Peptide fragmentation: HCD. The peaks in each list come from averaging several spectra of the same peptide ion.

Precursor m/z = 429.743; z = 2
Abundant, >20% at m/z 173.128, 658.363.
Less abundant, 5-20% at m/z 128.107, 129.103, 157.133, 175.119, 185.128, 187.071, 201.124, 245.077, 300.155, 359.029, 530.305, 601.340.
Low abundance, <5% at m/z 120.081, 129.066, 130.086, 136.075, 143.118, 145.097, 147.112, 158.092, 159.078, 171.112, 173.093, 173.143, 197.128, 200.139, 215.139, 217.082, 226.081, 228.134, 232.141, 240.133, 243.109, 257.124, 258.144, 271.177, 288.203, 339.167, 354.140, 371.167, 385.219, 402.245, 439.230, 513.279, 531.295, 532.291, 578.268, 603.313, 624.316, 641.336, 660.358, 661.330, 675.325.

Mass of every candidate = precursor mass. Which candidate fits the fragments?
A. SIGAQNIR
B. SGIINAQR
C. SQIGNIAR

The answer is A. Matched ions (b and y): 8 for A, 3 for B and 2 for C.

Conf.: 99%
Interpreted peaks: 129.066 [GA internal]; 143.118 [IG-CO internal]; 158.092 [y1-NH3]; 171.112 [IG internal]; 173.128 [a2]; 175.119 [y1]; 200.139 [NI-CO internal]; 201.124 [b2]; 228.134 [NI internal]; 240.133 [b3-H2O]; 243.109 [QN internal]; 257.124 [GAQ internal]; 258.144 [b3]; 271.177 [y2-NH3]; 288.203 [y2]; 371.167 [GAQN internal]; 385.219 [y3-NH3]; 402.245 [y3]; 439.230 [b5-H2O]; 513.279 [y4-NH3]; 530.305 [y4]; 601.340 [y5]; 641.336 [y6-NH3]; 658.363 [y6]